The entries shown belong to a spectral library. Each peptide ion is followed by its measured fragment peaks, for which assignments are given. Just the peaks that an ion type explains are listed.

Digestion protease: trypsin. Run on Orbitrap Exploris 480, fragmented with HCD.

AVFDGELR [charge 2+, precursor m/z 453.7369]
102.055  47 "imm(E)"
120.081  520 "imm(F)"
143.118  884 "a2"
158.092  20 "y1-NH3"
171.113  307 "b2"
175.119  165 "y1"
215.139  148 "internal-EL-CO"
235.107  33 "internal-FD-CO"
243.133  96 "internal-EL"
263.103  42 "internal-FD"
288.203  234 "y2"
368.684  90 "y6^2+"
474.266  339 "y4"
571.283  22 "y5-H2O"
589.293  477 "y5"
718.350  26 "y6-H2O"
736.362  1000 "y6"
How sure: confident